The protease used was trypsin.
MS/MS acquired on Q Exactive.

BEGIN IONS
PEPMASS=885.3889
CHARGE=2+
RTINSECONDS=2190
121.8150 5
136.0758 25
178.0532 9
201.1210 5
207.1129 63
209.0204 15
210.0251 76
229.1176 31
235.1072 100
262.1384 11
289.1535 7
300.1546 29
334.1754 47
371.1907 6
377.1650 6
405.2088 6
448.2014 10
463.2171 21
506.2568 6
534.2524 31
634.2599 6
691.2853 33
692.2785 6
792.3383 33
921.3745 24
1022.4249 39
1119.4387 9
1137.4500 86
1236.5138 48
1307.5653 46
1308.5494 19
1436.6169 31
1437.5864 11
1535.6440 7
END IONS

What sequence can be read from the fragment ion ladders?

Neutral mass 1768.763 Da (precursor m/z 885.3889, 2+).

For the y series, read from the C-terminus and start from water plus a proton (19.018):
y2 262.1384: +243.1206 = possibly D + K, or G + W, or R + S (order not shown)
y3 377.1650: +115.0266 = D
y4 448.2014: +71.0364 = A
y6 634.2599: +186.0585 = possibly A + D, or E + G (order not shown)
y7 691.2853: +57.0254 = G
y8 792.3383: +101.0530 = T
y9 921.3745: +129.0362 = E
y10 1022.4249: +101.0504 = T
y11 1137.4500: +115.0251 = D
y12 1236.5138: +99.0638 = V
y13 1307.5653: +71.0515 = A
Step from the last y ion to MH+: 462.21 = residues left unassigned

b ladder (N-terminus first), start = proton (1.007):
b2 235.1072: +234.0999 = possibly A + Y, or F + S, or H + P (order not shown)
b3 334.1754: +99.0682 = V
b4 463.2171: +129.0417 = E
b5 534.2524: +71.0353 = A

What the steps support is [234.0999 Da]VEAVDTETG[186.0585 Da]AD[243.1206 Da]; they leave the rest open.

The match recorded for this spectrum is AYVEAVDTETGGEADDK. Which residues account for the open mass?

- AY: calculated 234.100, observed 234.0999
- GE: calculated 186.064, observed 186.0585
- DK: calculated 243.122, observed 243.1206
Peptide mass: 1768.764 Da (calculated).

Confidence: 0.99
Fragment assignments:
Imm-Y	136.08
internal VE-CO	201.12
a2	207.11
internal VE	229.12
b2	235.11
y2	262.14
internal VEA	300.15
b3	334.18
y3	377.17
y4	448.20
b4	463.22
a5	506.26
b5	534.25
y6	634.26
y7	691.29
y8	792.34
y9	921.37
y10	1022.42
y11-H2O	1119.44
y11	1137.45
y12	1236.51
y13	1307.57
y15	1535.64